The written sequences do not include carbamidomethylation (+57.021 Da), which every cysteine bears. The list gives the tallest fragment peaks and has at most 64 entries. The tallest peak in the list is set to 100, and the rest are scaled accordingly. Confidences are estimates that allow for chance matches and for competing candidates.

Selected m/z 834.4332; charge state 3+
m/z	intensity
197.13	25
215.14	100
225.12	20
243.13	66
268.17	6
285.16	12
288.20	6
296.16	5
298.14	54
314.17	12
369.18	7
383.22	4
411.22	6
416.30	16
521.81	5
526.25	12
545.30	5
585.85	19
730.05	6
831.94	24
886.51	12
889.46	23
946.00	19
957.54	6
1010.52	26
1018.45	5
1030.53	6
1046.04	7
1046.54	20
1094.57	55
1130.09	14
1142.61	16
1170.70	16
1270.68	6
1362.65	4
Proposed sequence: ELAPAELDTFEDQRLVEELRK (90%)
Chemical formula: C109H177N29O38; Calculated monoisotopic mass: 2500.2809 Da; Intensity explained: 79%; Cleavages seen: 9 of 20; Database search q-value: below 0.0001; Protein match: Large ribosomal subunit protein uL29 (rpmC, A0A4Y4B184); Protein positions: 7-27; Measured neutral mass: 2500.278 Da
What each peak is:
416.30 y3
1170.70 y9
585.85 y9 2+
831.94 y13 2+
889.46 y14 2+
946.00 y15 2+
1010.52 y16 2+
1046.04 y17 2+
1094.57 y18 2+
730.05 y18 3+
1130.09 y19 2+
243.13 b2
314.17 b3
411.22 b4
225.12 b2-H2O
296.16 b3-H2O
215.14 a2
298.14 int PAE
369.18 int APAE
526.25 int PAELD
Likely also present: VGQLQGQALLDGLAER, charge 2, m/z 834.46; its peaks: b3 285.16, y5 545.30, y9 957.54, y12 1270.68

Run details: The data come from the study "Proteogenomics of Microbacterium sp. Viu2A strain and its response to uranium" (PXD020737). The specimen is from Microbacterium sp. The sample: strain: Viu2A. The digestion used trypsin. Spectra from Q Exactive HF.